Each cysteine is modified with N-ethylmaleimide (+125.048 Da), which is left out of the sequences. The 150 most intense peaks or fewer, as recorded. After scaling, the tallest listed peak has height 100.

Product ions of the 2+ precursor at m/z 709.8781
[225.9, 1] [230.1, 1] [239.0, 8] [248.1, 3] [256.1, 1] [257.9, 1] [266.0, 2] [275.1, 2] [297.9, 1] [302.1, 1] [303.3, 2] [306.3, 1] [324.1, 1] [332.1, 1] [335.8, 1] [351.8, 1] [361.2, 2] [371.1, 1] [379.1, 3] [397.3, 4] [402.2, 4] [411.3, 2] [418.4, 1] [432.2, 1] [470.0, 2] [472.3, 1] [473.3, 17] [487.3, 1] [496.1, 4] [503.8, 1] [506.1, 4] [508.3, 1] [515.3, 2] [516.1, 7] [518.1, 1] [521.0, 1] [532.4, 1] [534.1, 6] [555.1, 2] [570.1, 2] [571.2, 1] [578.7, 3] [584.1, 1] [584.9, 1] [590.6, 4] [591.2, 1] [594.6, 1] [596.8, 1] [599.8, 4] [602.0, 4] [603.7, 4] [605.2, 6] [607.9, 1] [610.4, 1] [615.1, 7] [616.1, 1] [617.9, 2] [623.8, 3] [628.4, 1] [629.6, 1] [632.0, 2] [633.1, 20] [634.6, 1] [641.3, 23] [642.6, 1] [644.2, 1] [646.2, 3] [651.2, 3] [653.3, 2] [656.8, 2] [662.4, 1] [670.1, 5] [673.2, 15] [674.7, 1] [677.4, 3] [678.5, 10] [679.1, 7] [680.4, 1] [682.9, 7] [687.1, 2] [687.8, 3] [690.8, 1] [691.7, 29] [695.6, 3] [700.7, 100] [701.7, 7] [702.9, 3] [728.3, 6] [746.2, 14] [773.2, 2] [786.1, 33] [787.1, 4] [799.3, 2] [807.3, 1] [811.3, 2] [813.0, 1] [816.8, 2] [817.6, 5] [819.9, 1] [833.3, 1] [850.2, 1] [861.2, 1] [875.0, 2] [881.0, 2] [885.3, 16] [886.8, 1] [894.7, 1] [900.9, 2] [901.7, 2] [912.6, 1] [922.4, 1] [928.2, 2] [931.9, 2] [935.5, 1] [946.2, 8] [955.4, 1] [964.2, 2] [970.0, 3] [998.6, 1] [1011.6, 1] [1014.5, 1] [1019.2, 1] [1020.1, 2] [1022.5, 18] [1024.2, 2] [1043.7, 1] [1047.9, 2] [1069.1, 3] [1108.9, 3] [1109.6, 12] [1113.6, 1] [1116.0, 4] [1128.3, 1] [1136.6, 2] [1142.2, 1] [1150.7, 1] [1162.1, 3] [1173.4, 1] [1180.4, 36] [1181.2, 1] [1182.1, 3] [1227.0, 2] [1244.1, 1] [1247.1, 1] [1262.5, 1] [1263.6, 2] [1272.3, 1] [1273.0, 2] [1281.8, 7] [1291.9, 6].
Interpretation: HTASHVLAEAVQR
Chance of being right: 99%
Lower-ranked matches: nothing close
Modifications: none
Molecular formula: C60H99N21O19
Calculated mass: 1417.7426 Da
Backbone bonds with an ion: 10 of 12
Stretches of unproven order: V11-R13
Peaks accounted for: 402.2 [y3]; 473.3 [y4]; 602.0 [y5]; 673.2 [y6]; 786.1 [y7]; 885.3 [y8]; 1022.5 [y9]; 1109.6 [y10]; 1180.4 [y11]; 641.3 [y12^2+]; 239.0 [b2]; 534.1 [b5]; 633.1 [b6]; 746.2 [b7]; 946.2 [b9]; 1263.6 [y12-18]; 379.1 [b4-18]; 516.1 [b5-18]; 615.1 [b6-18]; 728.3 [b7-18]; 928.2 [b9-18]; 506.1 [a5]; 605.2 [a6]; 700.7 [p-18^2+]; 616.1 [b6-18 isotope]; 787.1 [y7 isotope]; 1181.2 [y11 isotope]

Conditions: Protein digestion was performed with trypsin. Acquired on Orbitrap Fusion Lumos with CID. Fragment tolerance: 0.5 m/z.